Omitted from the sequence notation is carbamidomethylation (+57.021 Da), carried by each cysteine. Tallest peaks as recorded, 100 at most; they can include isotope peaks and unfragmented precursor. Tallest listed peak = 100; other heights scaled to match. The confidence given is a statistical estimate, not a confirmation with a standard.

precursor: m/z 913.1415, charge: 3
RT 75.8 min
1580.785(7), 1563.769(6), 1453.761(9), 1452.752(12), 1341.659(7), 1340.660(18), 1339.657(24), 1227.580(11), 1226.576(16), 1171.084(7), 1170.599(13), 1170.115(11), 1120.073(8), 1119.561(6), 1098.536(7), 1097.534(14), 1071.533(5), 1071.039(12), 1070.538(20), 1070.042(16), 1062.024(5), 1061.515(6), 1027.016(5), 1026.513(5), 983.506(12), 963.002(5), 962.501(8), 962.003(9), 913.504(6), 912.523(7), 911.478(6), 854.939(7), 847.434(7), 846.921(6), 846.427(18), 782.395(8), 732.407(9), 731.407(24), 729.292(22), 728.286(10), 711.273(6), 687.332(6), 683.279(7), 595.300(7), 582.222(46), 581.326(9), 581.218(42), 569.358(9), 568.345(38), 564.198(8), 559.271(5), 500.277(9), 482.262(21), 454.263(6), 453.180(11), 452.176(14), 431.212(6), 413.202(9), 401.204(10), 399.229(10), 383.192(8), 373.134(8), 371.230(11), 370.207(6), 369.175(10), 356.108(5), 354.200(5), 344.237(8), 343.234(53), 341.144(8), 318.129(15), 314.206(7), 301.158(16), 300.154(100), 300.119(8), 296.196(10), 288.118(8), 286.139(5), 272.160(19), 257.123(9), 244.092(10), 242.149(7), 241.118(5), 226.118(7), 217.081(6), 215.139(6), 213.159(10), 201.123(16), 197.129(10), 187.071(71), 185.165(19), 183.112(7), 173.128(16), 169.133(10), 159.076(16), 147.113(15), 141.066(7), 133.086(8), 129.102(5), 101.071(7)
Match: GELVTVSETLQQILENHDYPQPVK [firm, 99%]
Modifications: none
Error: +2.1 ppm
Matched intensity: 73%
Neutral mass: 2736.403 Da
Order not shown by the fragments: G1-E2, P20-Q21, P22-V23
Peak assignments: y1 = 147.113; y3 = 343.234; y5 = 568.345; y6 = 731.407; y7 = 846.427; y8 = 983.506; y9 = 1097.534; y10 = 1226.576; y11 = 1339.657; y12 = 1452.752; y13 = 1580.785; y14++ = 854.939; y15++ = 911.478; y16++ = 962.003; y17++ = 1026.513; y18++ = 1070.042; y19++ = 1119.561; y20++ = 1170.115; b2 = 187.071; b3 = 300.154; b4 = 399.229; b5 = 500.277; y1-H2O = 129.102; y4-NH3 = 454.263; y13-NH3 = 1563.769; y13-NH3++ = 782.395; y18-NH3++ = 1061.515; b5-H2O = 482.262; b6-H2O = 581.326; a2 = 159.076; a3 = 272.160; a4 = 371.230; int PV-CO = 169.133; int VT-CO = 173.128; int VT-H2O = 183.112; int LV-CO = 185.165; int PV = 197.129; int VT = 201.123; int LV = 213.159; int TL = 215.139; int SE = 217.081; int PQ = 226.118; int LQ = 242.149; int EN = 244.092; int QQ = 257.123; int LVT-H2O = 296.196; int SET-H2O = 300.119; int LVT = 314.206; int SET = 318.129; int LQQ = 370.207; int SETL = 431.212; immonium Q = 101.071; b3 M+1 = 301.158; y3 M+1 = 344.237; y6 M+1 = 732.407; y7 M+1 = 847.434; y16++ M+1 = 962.501; y16++ M+2 = 963.002; y17++ M+1 = 1027.016; y18-NH3++ M+1 = 1062.024; y18++ M+1 = 1070.538; y18++ M+2 = 1071.039; y18++ M+3 = 1071.533; y9 M+1 = 1098.536; y10 M+1 = 1227.580; y11 M+1 = 1340.660; y11 M+2 = 1341.659; y12 M+1 = 1453.761

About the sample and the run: Protease: trypsin. Spectra were acquired by HCD fragmentation; the instrument was Q Exactive HF.